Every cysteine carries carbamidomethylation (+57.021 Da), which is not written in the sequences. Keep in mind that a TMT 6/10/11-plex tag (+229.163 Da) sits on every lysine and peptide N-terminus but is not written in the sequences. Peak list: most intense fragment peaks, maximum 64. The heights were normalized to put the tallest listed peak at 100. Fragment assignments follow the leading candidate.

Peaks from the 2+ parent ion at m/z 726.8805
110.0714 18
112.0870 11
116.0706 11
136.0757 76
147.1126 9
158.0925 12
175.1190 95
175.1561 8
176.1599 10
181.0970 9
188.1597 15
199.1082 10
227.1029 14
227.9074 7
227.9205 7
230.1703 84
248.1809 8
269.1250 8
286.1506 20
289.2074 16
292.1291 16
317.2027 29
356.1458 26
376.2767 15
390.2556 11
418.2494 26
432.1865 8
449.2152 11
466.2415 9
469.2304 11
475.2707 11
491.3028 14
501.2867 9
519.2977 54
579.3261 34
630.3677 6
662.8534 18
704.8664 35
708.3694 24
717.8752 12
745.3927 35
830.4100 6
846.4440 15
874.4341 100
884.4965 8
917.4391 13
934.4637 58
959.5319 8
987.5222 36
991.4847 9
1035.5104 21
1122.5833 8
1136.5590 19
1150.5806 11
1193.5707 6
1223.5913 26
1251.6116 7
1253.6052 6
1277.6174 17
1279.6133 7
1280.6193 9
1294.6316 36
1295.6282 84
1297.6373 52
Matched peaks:
175.12: y1 +R
466.24: y3 +YQ
579.33: y4 +L
708.37: y5 +E
934.46: y7 +PE
1035.51: y8 +T
1136.56: y9 +T
317.20: b1 +S
418.25: b2 +T
519.30: b3 +T
745.39: b5 +PE
874.43: b6 +E
987.52: b7 +L
1150.58: b8 +Y
158.09: y1-NH3
286.15: y2-NH3
449.22: y3-NH3
917.44: y7-NH3
501.29: b3-H2O
289.21: a1
390.26: a2
491.30: a3
846.44: a6
1122.58: a8
717.88: parent-H2O++
181.10: internal TP-H2O
199.11: internal TP
227.10: internal PE
292.13: internal YQ
356.15: internal PEE
469.23: internal PEEL
112.09: immonium R-NH3
136.08: immonium Y
230.17: intact tag
First choice: STTPEELYQR, confident, 99%
Modifications: only the fixed ones | Chemical formula: C60[13C]4H102N15[15N]O22 | Calculated mass: 1451.7459 Da | Precursor mass error: +0.4 ppm | Share of listed intensity explained: 67% | Bond coverage: 8 of 9 | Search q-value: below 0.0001 | Taxon: Homo sapiens | Neutral mass: 1451.746 Da | Residues whose order the peaks leave open: P4-E5

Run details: Taxon: Homo sapiens. Conditions of this sample: strain: HEK293; material: cell lysate; treatment: anti-myc co-immunoprecipitation (PMP22 bait); extract: anti-myc immunoprecipitate; method: TMT 6-plex, MudPIT LC-MS/MS. Proteins were digested with trypsin. Fragmentation: HCD.